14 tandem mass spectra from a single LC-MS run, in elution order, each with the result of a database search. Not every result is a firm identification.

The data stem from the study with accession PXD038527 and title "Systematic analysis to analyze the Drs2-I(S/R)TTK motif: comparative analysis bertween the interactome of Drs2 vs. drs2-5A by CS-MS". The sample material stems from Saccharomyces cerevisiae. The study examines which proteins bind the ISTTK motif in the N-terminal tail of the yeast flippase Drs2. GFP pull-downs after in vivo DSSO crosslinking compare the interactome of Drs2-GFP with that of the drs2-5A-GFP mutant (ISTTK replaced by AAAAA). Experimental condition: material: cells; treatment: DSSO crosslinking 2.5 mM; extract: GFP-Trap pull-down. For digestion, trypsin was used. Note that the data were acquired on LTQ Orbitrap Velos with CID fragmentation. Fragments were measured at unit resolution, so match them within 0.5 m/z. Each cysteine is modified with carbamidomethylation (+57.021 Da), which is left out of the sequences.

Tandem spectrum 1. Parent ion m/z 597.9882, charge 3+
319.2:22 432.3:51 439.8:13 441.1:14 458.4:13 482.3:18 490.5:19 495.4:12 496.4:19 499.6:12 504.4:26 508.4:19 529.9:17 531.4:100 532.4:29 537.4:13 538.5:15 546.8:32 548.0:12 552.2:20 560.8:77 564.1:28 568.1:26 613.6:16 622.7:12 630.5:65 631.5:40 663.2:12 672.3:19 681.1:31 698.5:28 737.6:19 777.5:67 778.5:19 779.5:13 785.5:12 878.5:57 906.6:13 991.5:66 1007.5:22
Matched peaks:
319.2  y3
432.3  y4
531.4  y5
630.5  y6
777.5  y7
906.6  y8
1007.5  y9
504.4  y9(2+)
698.5  b6
785.5  b7
508.4  b9(2+)
681.1  b12(2+)
737.6  b13(2+)
495.4  y9-18(2+)
532.4  y5 13C
778.5  y7 13C
Candidates, best first:
* LKNNEVSTEFVVIN[+0.9840]GK 0.95
Mods: deamidation on N14
Theoretical neutral mass: 1790.9414 Da
Mass error: +0.7 ppm
Matched intensity: 48%
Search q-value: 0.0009
Source protein: Chitin synthase 3 (CHS3, P29465)
Residues whose order the peaks leave open: L1-V6, N14-K16

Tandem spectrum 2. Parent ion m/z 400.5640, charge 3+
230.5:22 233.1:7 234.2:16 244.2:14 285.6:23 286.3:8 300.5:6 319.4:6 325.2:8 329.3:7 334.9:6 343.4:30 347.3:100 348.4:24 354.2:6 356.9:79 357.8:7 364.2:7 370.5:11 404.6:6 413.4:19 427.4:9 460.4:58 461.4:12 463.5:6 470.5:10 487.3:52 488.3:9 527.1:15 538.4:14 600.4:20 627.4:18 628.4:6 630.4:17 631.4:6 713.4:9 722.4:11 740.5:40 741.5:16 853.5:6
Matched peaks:
234.2  y2
347.3  y3
460.4  y4
630.4  y6
470.5  y9(2+)
527.1  y10(2+)
285.6  b5(2+)
627.4  b6
740.5  b7
370.5  b7(2+)
853.5  b8
427.4  b8(2+)
329.3  y3-18
722.4  b7-18
233.1  a2
461.4  y4 13C
628.4  b6 13C
631.4  y6 13C
741.5  b7 13C
Candidates, best first:
* FLHGN[+0.9840]GLILSK 0.90
Mods: deamidation on N5
Theoretical neutral mass: 1198.6710 Da
Mass error: -0.7 ppm
Matched intensity: 52%
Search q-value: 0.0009
Source protein: Trafficking protein particle complex III-specific subunit 85 (TRS85, P46944)
Residues whose order the peaks leave open: H3-N5, S10-K11

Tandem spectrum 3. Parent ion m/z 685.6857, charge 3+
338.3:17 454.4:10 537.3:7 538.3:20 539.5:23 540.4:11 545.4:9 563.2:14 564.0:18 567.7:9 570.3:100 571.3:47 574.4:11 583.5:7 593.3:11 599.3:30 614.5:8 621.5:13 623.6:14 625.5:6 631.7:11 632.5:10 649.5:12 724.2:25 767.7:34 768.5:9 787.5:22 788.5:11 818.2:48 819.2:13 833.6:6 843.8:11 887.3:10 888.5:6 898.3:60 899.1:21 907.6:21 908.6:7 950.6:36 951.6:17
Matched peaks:
574.4  y5
907.6  y8
454.4  y8(2+)
567.7  y10(2+)
631.7  y11(2+)
724.2  y13(2+)
767.7  y14(2+)
818.2  y15(2+)
898.3  y16(2+)
599.3  y16(3+)
833.6  b15(2+)
614.5  b11-18(2+)
908.6  y8 13C
Candidates, best first:
* FLCTSAIQQVPHVSPTNR 0.99
Mods: only the fixed ones
Theoretical neutral mass: 2054.0367 Da
Mass error: -0.7 ppm
Matched intensity: 36%
Source protein: Phospholipid-transporting ATPase DRS2 (DRS2, P39524)
Peptide ends: one end was not made by the enzyme
Residues whose order the peaks leave open: F1-L2, A6-I7, Q9-V10, P11-V13, S14-P15, T16-R18

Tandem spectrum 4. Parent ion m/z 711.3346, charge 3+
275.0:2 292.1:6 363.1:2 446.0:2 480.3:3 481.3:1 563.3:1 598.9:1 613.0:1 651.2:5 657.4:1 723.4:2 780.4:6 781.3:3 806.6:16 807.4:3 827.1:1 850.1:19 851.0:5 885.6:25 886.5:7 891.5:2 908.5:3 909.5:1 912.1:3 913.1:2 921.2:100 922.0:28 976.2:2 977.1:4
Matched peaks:
480.3  y4
780.4  y8
908.5  y9
806.6  y16(2+)
850.1  y17(2+)
885.6  y18(2+)
921.2  y19(2+)
363.1  b3
891.5  y9-17
275.0  b2-17
481.3  y4 13C
781.3  y8 13C
909.5  y9 13C
Candidates, best first:
* YQAASPDEGALVQGGADLGYK + a sodium ion in place of a proton (+21.982 Da) (site open) 0.40

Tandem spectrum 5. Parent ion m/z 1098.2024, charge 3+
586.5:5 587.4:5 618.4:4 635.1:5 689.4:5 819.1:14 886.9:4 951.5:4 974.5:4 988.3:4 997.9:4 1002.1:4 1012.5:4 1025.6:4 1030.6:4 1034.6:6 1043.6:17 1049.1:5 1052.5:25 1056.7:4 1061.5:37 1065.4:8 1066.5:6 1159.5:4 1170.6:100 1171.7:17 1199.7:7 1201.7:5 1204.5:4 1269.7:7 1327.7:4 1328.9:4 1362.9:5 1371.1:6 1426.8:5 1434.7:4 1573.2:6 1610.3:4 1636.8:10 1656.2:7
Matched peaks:
618.4  y5
689.4  y6
974.5  y9
1170.6  y11
1269.7  y12
587.4  b6
1204.5  b11
1434.7  b13
1636.8  b15
819.1  b15(2+)
1061.5  b20(2+)
1159.5  b22(2+)
1056.7  y10-17
1052.5  b20-18(2+)
1043.6  b30-18(3+) or b30-17(3+)
1171.7  y11 13C
Candidates, best first:
* KKGSGEDDEEETETTPTSTVPVATIAQETLK isolated at M+1 0.90
Mods: none
Theoretical neutral mass: 3290.5889 Da
Matched intensity: 69%
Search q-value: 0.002
Source protein: Cap-associated protein CAF20 (CAF20, P12962)
Residues whose order the peaks leave open: K1-E6, D7-E11, T12-E13, P16-T19, P21-V22, A23-I25, Q27-K31

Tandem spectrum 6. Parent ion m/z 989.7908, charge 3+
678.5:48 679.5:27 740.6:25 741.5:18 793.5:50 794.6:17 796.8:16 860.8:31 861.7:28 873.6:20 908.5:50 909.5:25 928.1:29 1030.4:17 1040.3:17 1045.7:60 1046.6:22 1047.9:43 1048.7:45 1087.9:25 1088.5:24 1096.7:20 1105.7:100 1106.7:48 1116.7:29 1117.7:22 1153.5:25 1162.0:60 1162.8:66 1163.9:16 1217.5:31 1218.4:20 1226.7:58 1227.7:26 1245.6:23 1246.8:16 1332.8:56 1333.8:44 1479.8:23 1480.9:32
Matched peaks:
678.5  y5
793.5  y6
908.5  y7
1045.7  y8
1116.7  y9
1245.6  y10
1332.8  y11
1479.8  y12
1047.9  y18(2+)
1105.7  y19(2+)
1162.0  y20(2+)
1226.7  y21(2+)
873.6  b8
1030.4  b19(2+)
1096.7  y19-18(2+)
740.6  y12(2+) or b7-18
679.5  y5 13C
794.6  y6 13C
909.5  y7 13C
1117.7  y9 13C
1333.8  y11 13C
Candidates, best first:
* ANSDKELN[+0.9840]NSTAEIFSEAHDDFVEKR 0.90
* ANSDKELNN[+0.9840]STAEIFSEAHDDFVEKR 0.05
The doubt is over which residue is modified.
Mods: deamidation on N8
Theoretical neutral mass: 2966.3530 Da
Mass error: -0.8 ppm
Matched intensity: 61%
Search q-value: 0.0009
Source protein: Phospholipid-transporting ATPase DRS2 (DRS2, P39524)
Residues whose order the peaks leave open: A1-K5, N9-I14, F22-R26

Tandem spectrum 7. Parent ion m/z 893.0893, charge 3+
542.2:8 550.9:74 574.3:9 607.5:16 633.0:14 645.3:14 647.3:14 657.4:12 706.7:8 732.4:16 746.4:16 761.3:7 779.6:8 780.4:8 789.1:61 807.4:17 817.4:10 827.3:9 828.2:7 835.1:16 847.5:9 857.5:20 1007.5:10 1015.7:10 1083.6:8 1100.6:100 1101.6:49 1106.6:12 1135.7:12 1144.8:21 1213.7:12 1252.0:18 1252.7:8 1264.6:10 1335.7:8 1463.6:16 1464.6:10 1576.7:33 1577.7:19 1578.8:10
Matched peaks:
574.3  y5
645.3  y6
746.4  y7
1100.6  y10
550.9  y10(2+)
1213.7  y11
607.5  y11(2+)
706.7  y13(2+)
1015.7  y18(2+)
647.3  b6
807.4  b7
1007.5  b9
1264.6  b11
633.0  b11(2+)
1335.7  b12
1463.6  b13
732.4  b13(2+)
1576.7  b14
789.1  b14(2+)
1144.8  b21(2+)
1252.0  b23(2+)
857.5  y8-18
1083.6  y10-17
1135.7  b21-18(2+) or b10
1101.6  y10 13C
1464.6  b13 13C
1577.7  b14 13C
Candidates, best first:
* FTDSPVCSLQEAQLPQETANADVR isolated at M+1 0.90
Mods: only the fixed ones
Theoretical neutral mass: 2675.2497 Da
Matched intensity: 83%
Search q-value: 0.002
Source protein: Rho-GTPase-activating protein RGD3 (RGD3, P38870)
Residues whose order the peaks leave open: F1-V6, S8-L9, Q10-E11, P15-E17, N20-A21, D22-V23

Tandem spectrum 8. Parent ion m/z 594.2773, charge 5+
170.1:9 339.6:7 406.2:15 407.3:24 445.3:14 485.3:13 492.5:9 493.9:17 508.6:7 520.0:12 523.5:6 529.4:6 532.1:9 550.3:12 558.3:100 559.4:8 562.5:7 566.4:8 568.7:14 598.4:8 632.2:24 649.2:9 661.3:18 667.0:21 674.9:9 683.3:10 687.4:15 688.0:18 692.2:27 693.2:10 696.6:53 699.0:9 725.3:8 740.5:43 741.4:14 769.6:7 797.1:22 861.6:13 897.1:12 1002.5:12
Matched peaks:
339.6  y5(2+)
523.5  y8(2+)
667.0  y11(2+)
740.5  y12(2+)
797.1  y13(2+)
861.6  y14(2+)
897.1  y15(2+)
598.4  y15(3+)
632.2  y16(3+)
170.1  b2-17
661.3  y17(3+) or y5-17
Candidates, best first:
* AN[+0.9840]SDKELNNSTAEIFSEAHDDFVEKR 0.40
* ANSDKELNN[+0.9840]STAEIFSEAHDDFVEKR 0.25
* ANSDKELN[+0.9840]NSTAEIFSEAHDDFVEKR 0.20
The doubt is over which residue is modified.
Source protein: Phospholipid-transporting ATPase DRS2 (DRS2, P39524)

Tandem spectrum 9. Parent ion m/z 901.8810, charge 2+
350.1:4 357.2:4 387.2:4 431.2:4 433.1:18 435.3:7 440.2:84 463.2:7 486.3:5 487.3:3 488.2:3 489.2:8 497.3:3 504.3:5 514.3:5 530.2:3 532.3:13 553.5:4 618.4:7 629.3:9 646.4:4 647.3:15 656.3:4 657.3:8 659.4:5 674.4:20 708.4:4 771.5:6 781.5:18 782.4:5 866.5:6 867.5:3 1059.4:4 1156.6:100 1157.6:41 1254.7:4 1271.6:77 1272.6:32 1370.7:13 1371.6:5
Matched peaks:
489.2  y4
618.4  y5
781.5  y6
1059.4  y8
530.2  y8(2+)
1156.6  y9
1271.6  y10
1370.7  y11
433.1  b4
532.3  b5
647.3  b6
1254.7  y10-17
514.3  b5-18
629.3  b6-18
504.3  a5
782.4  y6 13C
1157.6  y9 13C
1272.6  y10 13C
1371.6  y11 13C
Candidates, best first:
* N[+0.9840]GEMVDPYDYENSLR 0.95
Mods: deamidation on N1
Theoretical neutral mass: 1801.7465 Da
Mass error: +0.5 ppm
Matched intensity: 66%
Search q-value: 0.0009
Source protein: Chitin synthase 1 (CHS1, P08004)
Residues whose order the peaks leave open: N1-M4, Y8-D9, N12-R15

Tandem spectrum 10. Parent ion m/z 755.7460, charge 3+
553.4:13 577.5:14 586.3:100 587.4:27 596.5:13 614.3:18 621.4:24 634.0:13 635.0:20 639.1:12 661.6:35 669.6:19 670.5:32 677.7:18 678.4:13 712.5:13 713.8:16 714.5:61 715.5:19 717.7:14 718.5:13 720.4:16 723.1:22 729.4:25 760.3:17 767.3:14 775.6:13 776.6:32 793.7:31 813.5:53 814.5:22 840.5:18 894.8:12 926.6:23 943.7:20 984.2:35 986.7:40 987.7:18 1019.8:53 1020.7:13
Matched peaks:
614.3  y5
729.4  y6
943.7  y8
577.5  y10(2+)
926.6  y16(2+)
984.2  y17(2+)
1019.8  y18(2+)
661.6  b12(2+)
Candidates, best first:
* NLADGEIRNEPITIN[+0.9840]NVLLR 0.65
* NLADGEIRNEPITINN[+0.9840]VLLR 0.10
The doubt is over which residue is modified.

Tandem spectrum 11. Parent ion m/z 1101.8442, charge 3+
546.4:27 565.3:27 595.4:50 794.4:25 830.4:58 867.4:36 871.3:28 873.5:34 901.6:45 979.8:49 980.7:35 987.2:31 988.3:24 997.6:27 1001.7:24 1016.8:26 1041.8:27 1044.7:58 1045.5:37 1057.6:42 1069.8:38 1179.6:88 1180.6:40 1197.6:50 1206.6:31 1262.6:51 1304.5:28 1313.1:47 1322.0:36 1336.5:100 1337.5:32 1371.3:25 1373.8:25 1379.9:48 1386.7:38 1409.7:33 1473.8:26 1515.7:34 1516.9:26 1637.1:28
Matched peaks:
546.4  y5
1197.6  y11
1322.0  y25(2+)
1206.6  b13
997.6  b20(2+)
1336.5  b26(2+)
1379.9  b27(2+)
1515.7  b16 or y29(2+)
Candidates, best first:
* ESGGALFTGNANSPLVFDDTIYDANTSPNTSK 0.60

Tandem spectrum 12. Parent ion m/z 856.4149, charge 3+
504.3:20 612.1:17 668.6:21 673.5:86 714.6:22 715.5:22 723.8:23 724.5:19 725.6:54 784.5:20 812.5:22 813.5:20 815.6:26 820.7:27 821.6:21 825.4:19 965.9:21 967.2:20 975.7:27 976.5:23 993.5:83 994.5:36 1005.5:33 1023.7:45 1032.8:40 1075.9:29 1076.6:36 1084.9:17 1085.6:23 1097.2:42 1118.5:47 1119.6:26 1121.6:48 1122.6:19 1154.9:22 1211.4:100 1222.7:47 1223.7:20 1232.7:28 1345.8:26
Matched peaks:
504.3  y4
993.5  y8
1121.6  y9
1222.7  y10
612.1  y10(2+)
668.6  y11(2+)
725.6  y12(2+)
1084.9  y18(2+)
1005.5  b9
1118.5  b10
1232.7  b11
1345.8  b12
673.5  b12(2+)
723.8  b13(2+)
1032.8  b18(2+)
1097.2  b19(2+)
1154.9  b20(2+)
1211.4  b21(2+)
815.6  y7-18
825.4  b8-17
967.2  b17-18(2+)
1023.7  b18-18(2+)
994.5  y8 13C
1119.6  b10 13C
1122.6  y9 13C
1223.7  y10 13C
Candidates, best first:
* N[+0.9840]GLLSNNQYINLTQCDTLEDLK 0.70
* NGLLSN[+0.9840]NQYINLTQCDTLEDLK 0.10
* NGLLSNN[+0.9840]QYINLTQCDTLEDLK 0.05
The doubt is over which residue is modified.
Source protein: V-type proton ATPase subunit d (VMA6, P32366)

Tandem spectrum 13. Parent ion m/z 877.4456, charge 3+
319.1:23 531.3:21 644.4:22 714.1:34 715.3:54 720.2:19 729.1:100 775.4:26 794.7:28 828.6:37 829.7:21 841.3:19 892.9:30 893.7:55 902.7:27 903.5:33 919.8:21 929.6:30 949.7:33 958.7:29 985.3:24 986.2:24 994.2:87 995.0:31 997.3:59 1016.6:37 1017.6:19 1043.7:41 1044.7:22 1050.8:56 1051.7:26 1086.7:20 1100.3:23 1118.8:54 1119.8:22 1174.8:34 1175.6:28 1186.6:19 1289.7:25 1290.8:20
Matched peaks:
319.1  y3
531.3  y5
644.4  y6
715.3  y7
828.6  y8
929.6  y9
1043.7  y10
1174.8  y11
1289.7  y12
714.1  y13(2+)
997.3  y18(2+)
1118.8  y20(2+)
775.4  b7
903.5  b8
1016.6  b9
729.1  b13(2+)
794.7  b14(2+)
958.7  b17(2+)
994.2  b18(2+)
1050.8  b19(2+)
1100.3  b20(2+)
1186.6  b11-18
892.9  b16-18(2+)
949.7  b17-18(2+)
985.3  b18-18(2+)
829.7  y8 13C
1017.6  b9 13C
1044.7  y10 13C
1175.6  y11 13C
1290.8  y12 13C
Candidates, best first:
* IN[-17.0265]ALNEHQLSTHDMNTLALVIDGK 0.60
* INALN[-17.0265]EHQLSTHDMNTLALVIDGK 0.10
The doubt is over which residue is modified.

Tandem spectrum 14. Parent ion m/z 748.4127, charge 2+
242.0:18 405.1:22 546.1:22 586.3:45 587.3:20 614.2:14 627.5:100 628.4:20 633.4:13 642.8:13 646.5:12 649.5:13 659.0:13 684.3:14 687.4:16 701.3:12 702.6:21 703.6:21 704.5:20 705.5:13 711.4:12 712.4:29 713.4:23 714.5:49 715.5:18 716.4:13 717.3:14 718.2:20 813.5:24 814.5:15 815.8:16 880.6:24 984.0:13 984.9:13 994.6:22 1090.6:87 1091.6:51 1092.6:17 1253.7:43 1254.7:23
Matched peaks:
646.5  y5
880.6  y7
1090.6  y9
546.1  y9(2+)
1253.7  y10
627.5  y10(2+)
242.0  b2
405.1  b3
1091.6  y9 13C
1254.7  y10 13C
Candidates, best first:
* LQYPIFSLLNMR isolated at M+1 0.50